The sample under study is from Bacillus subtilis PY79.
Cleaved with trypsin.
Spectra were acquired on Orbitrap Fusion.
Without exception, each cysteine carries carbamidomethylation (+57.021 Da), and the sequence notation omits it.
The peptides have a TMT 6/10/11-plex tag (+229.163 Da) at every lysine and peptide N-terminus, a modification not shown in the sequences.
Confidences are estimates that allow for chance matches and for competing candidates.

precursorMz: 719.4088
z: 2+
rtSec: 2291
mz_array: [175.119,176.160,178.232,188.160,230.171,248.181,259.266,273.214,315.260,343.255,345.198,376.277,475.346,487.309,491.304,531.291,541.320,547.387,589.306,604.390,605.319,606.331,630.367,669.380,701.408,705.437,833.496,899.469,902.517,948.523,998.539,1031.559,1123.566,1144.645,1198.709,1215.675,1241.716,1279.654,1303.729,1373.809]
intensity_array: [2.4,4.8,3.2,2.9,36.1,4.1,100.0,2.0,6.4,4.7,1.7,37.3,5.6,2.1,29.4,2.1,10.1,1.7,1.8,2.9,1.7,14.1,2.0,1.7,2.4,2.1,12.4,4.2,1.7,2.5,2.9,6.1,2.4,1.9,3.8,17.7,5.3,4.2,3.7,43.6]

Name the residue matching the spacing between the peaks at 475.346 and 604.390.
The separation is 129.044, consistent with glutamate (E) at residue mass 129.043.

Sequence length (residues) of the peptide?
9 amino acid residues.

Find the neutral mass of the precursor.
1436.803 Da, which is the difference m/z − 1.00728 multiplied by 2.

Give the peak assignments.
[(230.17, "whole tag"), (315.26, "a1"), (343.26, "b1"), (376.28, "y1"), (475.35, "y2"), (541.32, "b3-CH4SO"), (604.39, "y3"), (605.32, "b3"), (669.38, "b5-CH4SO"), (705.44, "y4"), (833.50, "y6"), (899.47, "b7-CH4SO"), (948.52, "y7"), (998.54, "b8-CH4SO"), (1031.56, "y8-CH4SO")]

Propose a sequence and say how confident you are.
LM[Oxidation]DGATEVK, probability 0.90